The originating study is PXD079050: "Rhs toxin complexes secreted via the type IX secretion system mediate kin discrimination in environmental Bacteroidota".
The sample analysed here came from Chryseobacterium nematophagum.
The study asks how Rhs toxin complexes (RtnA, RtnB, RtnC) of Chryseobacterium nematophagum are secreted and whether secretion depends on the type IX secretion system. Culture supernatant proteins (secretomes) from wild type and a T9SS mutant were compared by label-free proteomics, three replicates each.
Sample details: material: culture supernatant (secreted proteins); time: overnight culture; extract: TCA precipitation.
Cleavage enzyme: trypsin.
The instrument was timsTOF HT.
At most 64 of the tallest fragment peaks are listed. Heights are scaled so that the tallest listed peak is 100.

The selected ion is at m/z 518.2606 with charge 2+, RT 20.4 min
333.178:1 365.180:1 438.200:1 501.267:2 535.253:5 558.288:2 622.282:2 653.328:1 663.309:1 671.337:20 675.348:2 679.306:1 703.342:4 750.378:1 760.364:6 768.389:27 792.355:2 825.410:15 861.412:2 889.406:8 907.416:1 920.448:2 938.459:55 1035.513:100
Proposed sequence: TLASQMAN[+0.9840]AK
Chance of being right: 0.25
Lower-ranked matches: GKVTDVC[+57.0215]EK - 0.10; something unlisted - 0.65
More than one peptide fits the precursor and some of the fragments.
Precursor neutral mass: 1034.507 Da
Explained peaks under the best match: precursor = 1035.513, b9 = 889.406, y5 = 535.253, b7 = 703.342, b5 = 501.267, a7 = 675.348, a9 = 861.412, y3 = 333.178, y6 = 663.309